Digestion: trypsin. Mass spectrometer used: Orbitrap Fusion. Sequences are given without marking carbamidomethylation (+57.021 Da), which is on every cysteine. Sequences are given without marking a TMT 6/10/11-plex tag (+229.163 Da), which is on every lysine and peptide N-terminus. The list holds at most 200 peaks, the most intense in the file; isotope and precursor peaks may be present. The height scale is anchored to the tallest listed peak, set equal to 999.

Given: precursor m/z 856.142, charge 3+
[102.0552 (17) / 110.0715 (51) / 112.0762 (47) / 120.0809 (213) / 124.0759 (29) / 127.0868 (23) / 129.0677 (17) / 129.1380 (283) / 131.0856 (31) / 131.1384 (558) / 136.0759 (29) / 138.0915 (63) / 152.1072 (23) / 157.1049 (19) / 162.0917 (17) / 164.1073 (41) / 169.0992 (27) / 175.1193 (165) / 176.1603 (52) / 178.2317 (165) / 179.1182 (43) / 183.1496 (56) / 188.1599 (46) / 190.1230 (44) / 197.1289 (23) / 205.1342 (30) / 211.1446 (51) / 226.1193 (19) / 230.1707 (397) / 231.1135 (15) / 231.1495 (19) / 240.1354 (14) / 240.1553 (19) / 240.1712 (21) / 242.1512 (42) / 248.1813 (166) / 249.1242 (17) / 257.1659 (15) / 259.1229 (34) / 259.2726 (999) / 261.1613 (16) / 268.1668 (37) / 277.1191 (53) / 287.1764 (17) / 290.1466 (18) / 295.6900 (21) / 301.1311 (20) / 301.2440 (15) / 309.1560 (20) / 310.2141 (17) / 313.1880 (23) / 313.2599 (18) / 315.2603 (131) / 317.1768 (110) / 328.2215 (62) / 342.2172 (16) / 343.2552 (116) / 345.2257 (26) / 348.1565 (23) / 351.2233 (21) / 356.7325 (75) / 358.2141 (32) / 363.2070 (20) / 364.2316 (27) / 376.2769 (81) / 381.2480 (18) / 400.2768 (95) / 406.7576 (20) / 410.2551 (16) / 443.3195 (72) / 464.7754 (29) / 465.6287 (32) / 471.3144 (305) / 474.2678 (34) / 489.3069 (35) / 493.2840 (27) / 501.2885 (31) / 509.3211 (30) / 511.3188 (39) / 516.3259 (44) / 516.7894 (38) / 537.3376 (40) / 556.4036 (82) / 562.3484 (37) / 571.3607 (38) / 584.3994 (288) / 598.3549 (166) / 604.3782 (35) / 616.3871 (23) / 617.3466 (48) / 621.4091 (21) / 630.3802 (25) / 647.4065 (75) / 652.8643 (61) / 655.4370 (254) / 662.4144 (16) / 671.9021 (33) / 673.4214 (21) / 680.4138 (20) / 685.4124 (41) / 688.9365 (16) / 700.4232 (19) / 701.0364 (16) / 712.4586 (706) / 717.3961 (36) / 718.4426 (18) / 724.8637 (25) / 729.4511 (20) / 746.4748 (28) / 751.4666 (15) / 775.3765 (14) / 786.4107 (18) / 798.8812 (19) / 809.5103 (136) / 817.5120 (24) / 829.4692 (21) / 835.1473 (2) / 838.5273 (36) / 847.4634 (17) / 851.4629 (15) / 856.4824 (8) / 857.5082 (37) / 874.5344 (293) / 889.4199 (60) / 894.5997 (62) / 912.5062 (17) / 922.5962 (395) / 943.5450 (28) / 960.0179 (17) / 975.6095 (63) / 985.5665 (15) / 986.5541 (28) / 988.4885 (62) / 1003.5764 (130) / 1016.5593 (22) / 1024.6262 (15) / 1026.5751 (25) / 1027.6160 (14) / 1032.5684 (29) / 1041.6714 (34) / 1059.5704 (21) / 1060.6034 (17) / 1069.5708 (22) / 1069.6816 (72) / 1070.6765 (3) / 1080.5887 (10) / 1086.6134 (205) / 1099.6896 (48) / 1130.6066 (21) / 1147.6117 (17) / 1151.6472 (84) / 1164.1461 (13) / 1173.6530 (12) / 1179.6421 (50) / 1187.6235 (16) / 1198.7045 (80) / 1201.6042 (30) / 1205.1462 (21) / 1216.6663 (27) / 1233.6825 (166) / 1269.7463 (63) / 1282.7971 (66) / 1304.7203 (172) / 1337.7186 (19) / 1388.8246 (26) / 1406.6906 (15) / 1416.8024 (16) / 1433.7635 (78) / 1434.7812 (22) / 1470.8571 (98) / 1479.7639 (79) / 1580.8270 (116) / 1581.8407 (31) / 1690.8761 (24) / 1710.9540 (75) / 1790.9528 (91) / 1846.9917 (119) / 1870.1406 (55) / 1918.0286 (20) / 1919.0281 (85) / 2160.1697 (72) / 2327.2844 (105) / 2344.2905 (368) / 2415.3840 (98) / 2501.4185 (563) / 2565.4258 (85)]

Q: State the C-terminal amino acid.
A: Arginine, symbol R.

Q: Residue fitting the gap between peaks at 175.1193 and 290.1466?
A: The residue mass of aspartate (D) is 115.0269, which matches the gap of 115.0273.

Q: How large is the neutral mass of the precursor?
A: Multiplying (m/z − 1.00728) by 3 gives a neutral mass of 2565.404 Da.

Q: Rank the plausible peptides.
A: IGAIAGPLFEAFM[Oxidation]EGAVKDR
Confidence: 99%
Other possibilities: none in contention

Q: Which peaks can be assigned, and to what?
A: b6 at 712.46 | reporter at 131.14 | intact tag at 230.17 | b8 at 922.60 | b3 at 471.31 | y6 at 874.53 | b4 at 584.40 | reporter at 129.14 | b5 at 655.44 | immonium F at 120.08 | y8-CH4SO at 1086.61 | y10-CH4SO at 1304.72 | y9-CH4SO at 1233.68 | y1 at 175.12 | b7 at 809.51 | a1 at 315.26 | y7 at 1003.58 | b1 at 343.26 | y12-CH4SO at 1580.83 | b2 at 400.28 | y16-CH4SO at 1919.03 | a4 at 556.40 | b10 at 1198.70 | y11-H2O at 1479.76 | y11-CH4SO at 1433.76 | y3 at 647.41 | y19-CH4SO at 2160.17 | a3 at 443.32 | b11 at 1269.75 | a8 at 894.60 | int(GAI) at 242.15 | int(GPL) at 268.17 | int(PLF) at 358.21 | y12-CH4SO M+1 at 1581.84 | y4 at 746.47 | y7-NH3 at 986.55 | y7-H2O++ at 493.28 | a12 at 1388.82 | y3-NH3 at 630.38 | y5 at 817.51 | int(GAIA) at 313.19 | int(FEA) at 348.16 | y4-NH3 at 729.45 | int(AGP) at 226.12 | y2 at 290.15 | immonium E at 102.06 | b12 at 1416.80 | y7-H2O at 985.57

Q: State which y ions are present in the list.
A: y1, y2, y3, y4, y5, y6 and y7.

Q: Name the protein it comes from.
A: Acetyl-coenzyme A synthetase (acsA, P39062), residues 122 to 141.

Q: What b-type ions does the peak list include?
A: b1, b2, b3, b4, b5, b6, b7, b8, b10, b11 and b12.

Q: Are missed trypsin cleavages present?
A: Missed after K18; count 1.